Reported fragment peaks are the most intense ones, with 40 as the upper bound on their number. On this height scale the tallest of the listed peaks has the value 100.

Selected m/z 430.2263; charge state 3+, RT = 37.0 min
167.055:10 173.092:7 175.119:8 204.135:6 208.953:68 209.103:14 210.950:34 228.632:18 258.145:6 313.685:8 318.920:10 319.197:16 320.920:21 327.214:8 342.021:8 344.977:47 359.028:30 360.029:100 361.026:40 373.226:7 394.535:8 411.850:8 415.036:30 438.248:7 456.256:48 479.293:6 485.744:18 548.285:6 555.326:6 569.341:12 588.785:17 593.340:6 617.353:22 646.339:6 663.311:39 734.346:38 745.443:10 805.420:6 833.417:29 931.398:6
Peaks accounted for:
319.197 → y_3
456.256 → y_4
228.632 → y_4^2
555.326 → y_5
313.685 → y_6^2
548.285 → b_4
663.311 → b_5
734.346 → b_6
833.417 → b_7
485.744 → b_8^2
438.248 → y_4-H2O
805.420 → a_7
Call: YRVEDAVHATK
Reliability: 99%
Chemical formula: C56H89N17O18 | Calculated monoisotopic mass: 1287.6571 Da | Backbone bonds with an ion: 5 of 10 | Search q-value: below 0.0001

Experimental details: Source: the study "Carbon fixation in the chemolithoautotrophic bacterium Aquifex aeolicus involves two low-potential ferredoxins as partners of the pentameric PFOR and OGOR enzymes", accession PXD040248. Sample organism: Aquifex aeolicus. Conditions of this sample: strain: VF5; material: cells; medium: SME mineral medium with H2/CO2 and thiosulfate; time: late exponential phase; extract: soluble fraction. Proteins were digested with trypsin. Acquisition details: instrument Q Exactive, fragmentation HCD.